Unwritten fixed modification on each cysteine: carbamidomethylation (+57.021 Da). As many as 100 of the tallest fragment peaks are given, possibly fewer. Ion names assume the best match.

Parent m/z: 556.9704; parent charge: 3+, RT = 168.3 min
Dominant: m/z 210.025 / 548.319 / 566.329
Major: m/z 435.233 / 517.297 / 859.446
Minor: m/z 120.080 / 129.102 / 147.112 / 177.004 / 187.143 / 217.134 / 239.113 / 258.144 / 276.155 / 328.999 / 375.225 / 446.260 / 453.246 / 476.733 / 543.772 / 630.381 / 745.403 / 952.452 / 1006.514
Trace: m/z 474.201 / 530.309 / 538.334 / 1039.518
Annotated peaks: 120.080: imm. F, 129.102: y1-H2O, 147.112: y1, 239.113: b2, 258.144: y2-H2O, 276.155: y2, 375.225: y3, 435.233: b4-H2O, 446.260: y4, 453.246: b4, 474.201: PFND internal, 517.297: y5, 538.334: a5, 543.772: y10-NH3^2, 548.319: b5-H2O, 566.329: b5, 630.381: y6, 745.403: y7, 859.446: y8, 1006.514: y9, 1039.518: b9
Peptide call: HTLTLPFNDIAAVEK 99%
Calculated monoisotopic mass: 1667.8883 Da | Error: +0.7 ppm | Intensity explained: 68% | Bond coverage: 12 of 14 | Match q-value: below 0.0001

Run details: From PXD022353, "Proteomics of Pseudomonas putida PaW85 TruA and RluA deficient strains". This one is from Pseudomonas putida KT2440. The digest was prepared with trypsin. Spectra were acquired on LTQ Orbitrap XL.